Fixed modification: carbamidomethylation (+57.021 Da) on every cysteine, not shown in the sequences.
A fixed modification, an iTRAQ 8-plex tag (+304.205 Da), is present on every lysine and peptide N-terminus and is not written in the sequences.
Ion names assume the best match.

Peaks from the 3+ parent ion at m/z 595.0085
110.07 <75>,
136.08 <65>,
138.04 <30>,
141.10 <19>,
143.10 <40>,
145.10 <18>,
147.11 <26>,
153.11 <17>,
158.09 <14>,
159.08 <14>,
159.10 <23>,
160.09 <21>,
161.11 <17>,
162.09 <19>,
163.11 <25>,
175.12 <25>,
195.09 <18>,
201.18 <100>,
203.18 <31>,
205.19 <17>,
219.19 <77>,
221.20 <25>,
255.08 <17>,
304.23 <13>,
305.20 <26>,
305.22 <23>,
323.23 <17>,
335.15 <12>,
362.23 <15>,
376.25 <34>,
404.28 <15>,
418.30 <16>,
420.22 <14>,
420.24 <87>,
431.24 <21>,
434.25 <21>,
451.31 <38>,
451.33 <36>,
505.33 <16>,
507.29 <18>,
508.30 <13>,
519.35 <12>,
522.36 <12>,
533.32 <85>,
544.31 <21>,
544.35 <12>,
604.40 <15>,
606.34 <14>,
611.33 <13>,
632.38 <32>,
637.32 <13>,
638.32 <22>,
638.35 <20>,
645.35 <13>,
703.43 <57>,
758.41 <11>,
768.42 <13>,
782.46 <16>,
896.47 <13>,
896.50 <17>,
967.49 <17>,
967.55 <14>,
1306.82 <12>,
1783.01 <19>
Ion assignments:
110.07,H immonium
158.09,y1-NH3
175.12,y1
420.24,b1
431.24,y4
505.33,a2
533.32,b2
544.31,y5
604.40,a3
632.38,b3
703.43,b4
896.47,y9
967.49,y10
1783.01,precursor
Putative IDs: {"DLVALAGGHTIGQAR": "99%"}
Elemental formula: C70[13C]7H131N24[15N]O23; Precursor error: -1.0 ppm; Explained intensity: 30%; Cleavages seen: 9 of 14; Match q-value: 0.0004

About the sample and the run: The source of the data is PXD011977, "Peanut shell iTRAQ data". Sample origin: Arachis hypogaea. The sample: run type: fraction series; material: shell; extract: high-pH reversed-phase peptide fraction; itraq channels: mixed treatment conditions. The protease used was trypsin. Instrument of acquisition: TripleTOF 5600.